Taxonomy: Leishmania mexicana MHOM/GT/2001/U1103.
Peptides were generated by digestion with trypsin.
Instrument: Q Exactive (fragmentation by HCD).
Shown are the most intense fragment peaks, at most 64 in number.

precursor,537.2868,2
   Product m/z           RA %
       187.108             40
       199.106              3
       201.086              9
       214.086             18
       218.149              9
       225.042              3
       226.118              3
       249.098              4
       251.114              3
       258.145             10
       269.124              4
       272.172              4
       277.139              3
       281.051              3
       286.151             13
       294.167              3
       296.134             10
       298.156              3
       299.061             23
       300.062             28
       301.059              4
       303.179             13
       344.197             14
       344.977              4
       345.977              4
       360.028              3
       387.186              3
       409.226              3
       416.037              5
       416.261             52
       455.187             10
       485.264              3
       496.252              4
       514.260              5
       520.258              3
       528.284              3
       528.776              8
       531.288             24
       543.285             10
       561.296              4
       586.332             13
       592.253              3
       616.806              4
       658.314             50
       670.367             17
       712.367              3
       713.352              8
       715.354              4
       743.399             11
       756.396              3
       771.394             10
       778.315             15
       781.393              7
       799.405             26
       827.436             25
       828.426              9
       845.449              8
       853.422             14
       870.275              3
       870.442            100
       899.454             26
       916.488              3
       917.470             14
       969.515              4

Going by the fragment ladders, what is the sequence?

The neutral mass is 1072.559 Da for the 2+ precursor at m/z 537.2868.

y series, C-terminal end first, starting from the mass of water plus a proton (19.018):
y2 303.179: +284.161 = maybe Q + R; order not shown
y3 416.261: +113.082 = L/I
y4 531.288: +115.027 = D
The whole peptide (MH+) lies 542.28 above the last y ion, matching a stretch that the mass alone does not identify

Stepping through the b ions from the N-terminus, beginning from a proton (1.007):
b2 187.108: +186.101 = maybe S + V; order not shown
b3 258.145: +71.037 = A
b4 387.186: +129.041 = E
b5 543.285: +156.099 = R
b6 658.314: +115.029 = D
b7 771.394: +113.080 = L/I
b8 899.454: +128.060 = Q
Whole peptide (MH+, less water) minus the last b ion: 156.10 = R

From these steps alone: [gap 186.101]AERDLQR. I and L are not distinguished.

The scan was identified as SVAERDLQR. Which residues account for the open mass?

- SV: calculated 186.100, observed 186.101
Total: 1072.563 Da calculated, 1072.559 Da from the precursor.

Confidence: 99%
Explained peaks: b2 187.11 | int AE 201.09 | b3 258.15 | y2-17 286.15 | y2 303.18 | y5^2 344.20 | b4 387.19 | y3 416.26 | y8-17^2 485.26 | y4-17 514.26 | precursor-18^2 528.28 | precursor-17^2 528.78 | y4 531.29 | b5 543.29 | b6 658.31 | y5-17 670.37 | a7 743.40 | b7 771.39 | y6-17 799.41 | y7-17 870.44 | b8 899.45 | y8-17 969.52